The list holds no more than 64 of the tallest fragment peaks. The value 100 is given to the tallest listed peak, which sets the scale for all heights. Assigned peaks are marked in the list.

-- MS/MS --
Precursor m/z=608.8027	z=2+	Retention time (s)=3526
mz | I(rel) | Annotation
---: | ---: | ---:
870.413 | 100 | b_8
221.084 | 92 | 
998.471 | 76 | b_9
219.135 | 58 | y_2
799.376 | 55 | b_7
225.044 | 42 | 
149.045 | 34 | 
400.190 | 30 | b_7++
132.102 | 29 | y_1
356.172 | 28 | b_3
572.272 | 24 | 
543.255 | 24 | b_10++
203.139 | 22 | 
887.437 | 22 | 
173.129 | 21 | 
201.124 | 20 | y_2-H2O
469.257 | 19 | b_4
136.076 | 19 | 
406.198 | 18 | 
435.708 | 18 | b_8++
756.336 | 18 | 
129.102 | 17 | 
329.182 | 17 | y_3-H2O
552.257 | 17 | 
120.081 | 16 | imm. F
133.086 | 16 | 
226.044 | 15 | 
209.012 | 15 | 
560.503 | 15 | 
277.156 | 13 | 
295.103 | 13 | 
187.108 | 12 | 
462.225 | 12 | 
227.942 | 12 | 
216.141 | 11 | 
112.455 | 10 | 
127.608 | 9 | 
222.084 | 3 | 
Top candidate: FAHISQDAQSL - 99%
Modified residues: none; Formula: C53H81N15O18; Error: +2.0 ppm; From protein: Serine/threonine-protein kinase/endoribonuclease IRE2 (ERN2, Q76MJ5); Taxon: Homo sapiens; Precursor neutral mass: 1215.591 Da

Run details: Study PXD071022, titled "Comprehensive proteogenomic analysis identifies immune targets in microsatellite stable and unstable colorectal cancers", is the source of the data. The origin of the sample is Homo sapiens. Experimental condition: material: primary tumor tissue (colon); clinical group: colorectal adenocarcinoma; extract: HLA class I peptides (W6/32 immunoprecipitation). No protease was used to prepare these peptides. Acquired on Orbitrap Ascend.